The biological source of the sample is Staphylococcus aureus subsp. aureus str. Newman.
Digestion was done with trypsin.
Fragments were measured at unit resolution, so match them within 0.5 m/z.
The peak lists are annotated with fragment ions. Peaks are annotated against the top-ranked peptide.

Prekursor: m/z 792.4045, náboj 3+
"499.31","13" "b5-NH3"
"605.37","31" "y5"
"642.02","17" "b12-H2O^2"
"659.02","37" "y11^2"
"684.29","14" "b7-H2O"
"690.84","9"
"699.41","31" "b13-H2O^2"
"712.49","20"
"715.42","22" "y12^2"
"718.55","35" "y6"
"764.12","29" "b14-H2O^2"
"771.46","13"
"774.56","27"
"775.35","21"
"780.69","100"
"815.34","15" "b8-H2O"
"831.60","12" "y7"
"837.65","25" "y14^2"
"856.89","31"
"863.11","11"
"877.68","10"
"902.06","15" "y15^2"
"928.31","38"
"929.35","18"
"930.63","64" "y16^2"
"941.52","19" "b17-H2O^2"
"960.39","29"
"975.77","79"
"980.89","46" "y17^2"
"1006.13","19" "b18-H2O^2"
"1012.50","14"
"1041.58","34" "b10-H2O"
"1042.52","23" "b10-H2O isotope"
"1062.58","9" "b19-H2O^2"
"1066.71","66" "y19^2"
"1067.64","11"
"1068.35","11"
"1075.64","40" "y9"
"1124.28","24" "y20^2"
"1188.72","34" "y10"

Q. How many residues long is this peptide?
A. The peptide has 21 residues.

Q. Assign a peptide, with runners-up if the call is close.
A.
1. QDGNTGEMILKIDELIEEISK, almost certain, 99%

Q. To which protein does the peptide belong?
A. Uncharacterized protein SAV0968 (SAV0968, Q99VC2), residues 230 to 250.